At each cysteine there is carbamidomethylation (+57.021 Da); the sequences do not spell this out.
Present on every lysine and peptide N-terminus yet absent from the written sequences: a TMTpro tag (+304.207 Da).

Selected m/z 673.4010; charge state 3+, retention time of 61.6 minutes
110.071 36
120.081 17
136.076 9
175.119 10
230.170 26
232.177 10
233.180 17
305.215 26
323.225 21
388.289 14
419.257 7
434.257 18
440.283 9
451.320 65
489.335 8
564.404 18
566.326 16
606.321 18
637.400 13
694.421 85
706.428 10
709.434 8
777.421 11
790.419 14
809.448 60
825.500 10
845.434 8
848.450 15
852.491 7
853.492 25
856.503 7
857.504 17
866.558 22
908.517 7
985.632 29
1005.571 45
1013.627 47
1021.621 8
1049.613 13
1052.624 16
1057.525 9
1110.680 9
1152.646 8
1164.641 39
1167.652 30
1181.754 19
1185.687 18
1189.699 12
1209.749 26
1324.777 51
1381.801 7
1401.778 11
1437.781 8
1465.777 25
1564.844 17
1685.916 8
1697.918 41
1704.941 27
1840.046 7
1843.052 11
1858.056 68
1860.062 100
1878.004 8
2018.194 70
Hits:
1) EKFPVN(deam)GWK - high
Formula: C77[13C]21H151N15[15N]6O23
Monoisotopic mass: 2017.1818 Da
Precursor error: -0.3 ppm
Explained intensity: 43%
Backbone bonds with an ion: 8 of 8
Organism: Rattus norvegicus
Matched peaks:
imm F	120.08
tag ion	305.22
b1	434.26
y1	451.32
y2	637.40
y3	694.42
y4	809.45
b2	866.56
y5	908.52
a3	985.63
y6	1005.57
b3	1013.63
b4	1110.68
y7	1152.65
a5	1181.75
b5	1209.75
b6	1324.78
b7	1381.80
p	2018.19

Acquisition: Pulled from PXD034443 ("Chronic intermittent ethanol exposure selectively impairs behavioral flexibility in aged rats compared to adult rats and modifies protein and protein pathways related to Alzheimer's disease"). Organism(s): Rattus norvegicus. Sample conditions: material: hippocampus; time: aged (70 weeks old at start); tmt mix: ethanol gavage and water gavage rats; fraction: 10. Protein cleavage by trypsin. Instrument | Q Exactive HF.